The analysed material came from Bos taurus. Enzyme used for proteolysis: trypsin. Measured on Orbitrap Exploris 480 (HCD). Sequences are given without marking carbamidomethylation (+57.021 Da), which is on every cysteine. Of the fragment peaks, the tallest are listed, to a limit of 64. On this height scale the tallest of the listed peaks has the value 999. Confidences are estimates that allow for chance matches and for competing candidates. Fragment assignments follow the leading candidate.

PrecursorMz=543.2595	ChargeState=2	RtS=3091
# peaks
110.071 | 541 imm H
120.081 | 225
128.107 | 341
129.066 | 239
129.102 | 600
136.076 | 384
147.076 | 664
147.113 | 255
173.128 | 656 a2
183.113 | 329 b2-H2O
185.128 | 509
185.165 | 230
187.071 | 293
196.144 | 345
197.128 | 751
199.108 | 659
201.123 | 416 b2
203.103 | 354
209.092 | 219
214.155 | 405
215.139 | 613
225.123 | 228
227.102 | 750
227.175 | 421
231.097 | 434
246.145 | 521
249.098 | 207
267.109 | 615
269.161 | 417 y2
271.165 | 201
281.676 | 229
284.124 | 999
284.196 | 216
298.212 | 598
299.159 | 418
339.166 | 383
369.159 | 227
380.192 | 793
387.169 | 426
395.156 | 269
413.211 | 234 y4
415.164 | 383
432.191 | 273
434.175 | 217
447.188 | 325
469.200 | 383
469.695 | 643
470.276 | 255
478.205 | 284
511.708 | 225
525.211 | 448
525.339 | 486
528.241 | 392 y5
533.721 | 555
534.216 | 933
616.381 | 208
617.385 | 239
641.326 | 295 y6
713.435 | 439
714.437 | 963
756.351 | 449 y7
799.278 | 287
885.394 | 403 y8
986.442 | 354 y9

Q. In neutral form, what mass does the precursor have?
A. 1084.504 Da, i.e. (m/z − 1.00728) × 2.

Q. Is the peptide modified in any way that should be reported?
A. No, none to report.

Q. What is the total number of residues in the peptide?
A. The peptide has 10 residues.

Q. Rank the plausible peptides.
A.
- VTEDLDSGHL 0.99

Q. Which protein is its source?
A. Retinal-specific phospholipid-transporting ATPase ABCA4 (ABCA4, F1MWM0), residues 1276 to 1285.